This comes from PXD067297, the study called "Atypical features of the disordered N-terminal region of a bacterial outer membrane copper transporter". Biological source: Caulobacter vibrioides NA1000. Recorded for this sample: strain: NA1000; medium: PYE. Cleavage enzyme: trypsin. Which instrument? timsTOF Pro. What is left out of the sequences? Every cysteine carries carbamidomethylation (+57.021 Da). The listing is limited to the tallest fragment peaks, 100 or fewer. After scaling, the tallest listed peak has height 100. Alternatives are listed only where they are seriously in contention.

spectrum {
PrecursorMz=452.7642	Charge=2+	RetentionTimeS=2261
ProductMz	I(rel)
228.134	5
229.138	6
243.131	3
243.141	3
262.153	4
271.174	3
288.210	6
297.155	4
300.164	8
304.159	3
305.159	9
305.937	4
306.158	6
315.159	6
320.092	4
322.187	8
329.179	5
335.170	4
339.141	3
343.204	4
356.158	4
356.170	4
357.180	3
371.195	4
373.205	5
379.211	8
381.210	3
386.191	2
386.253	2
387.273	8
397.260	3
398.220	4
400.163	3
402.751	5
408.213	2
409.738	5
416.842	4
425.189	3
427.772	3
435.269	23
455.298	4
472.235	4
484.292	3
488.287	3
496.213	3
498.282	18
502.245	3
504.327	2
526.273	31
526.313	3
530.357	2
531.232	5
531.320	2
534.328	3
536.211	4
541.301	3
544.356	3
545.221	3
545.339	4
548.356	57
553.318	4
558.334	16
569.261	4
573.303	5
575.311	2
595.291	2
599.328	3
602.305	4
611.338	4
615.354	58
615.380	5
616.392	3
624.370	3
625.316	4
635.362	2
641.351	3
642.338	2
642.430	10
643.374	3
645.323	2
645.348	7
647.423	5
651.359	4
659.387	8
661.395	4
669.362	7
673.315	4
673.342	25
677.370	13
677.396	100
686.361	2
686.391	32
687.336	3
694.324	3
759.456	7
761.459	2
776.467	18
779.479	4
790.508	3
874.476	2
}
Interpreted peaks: 322.187 -> y2, 435.269 -> y3, 548.356 -> y4, 677.396 -> y5, 776.467 -> y6, 228.134 -> b3, 357.180 -> b4, 305.159 -> y2-NH3, 531.320 -> y4-NH3, 659.387 -> y5-H2O, 329.179 -> a4
Best match: GAVEIIFR
Estimated probability: 99%
PTMs: none
Molecular formula: C42H69N11O11
Matched intensity: 32%
Bond coverage: 5 of 7
From protein: Propionyl-CoA carboxylase beta chain (CCNA_02054, A0A0H3CB02)
Protein's organism: Caulobacter vibrioides
Measured neutral mass: 903.514 Da
Stretches of unproven order: G1-A2, F7-R8
Probably co-isolated: HALGFFAGGNVIR (3+, m/z 453.58): 387.273 -> y3, 526.273 -> b5, 558.334 -> y5, 615.354 -> y6, 673.342 -> b6, 686.391 -> y7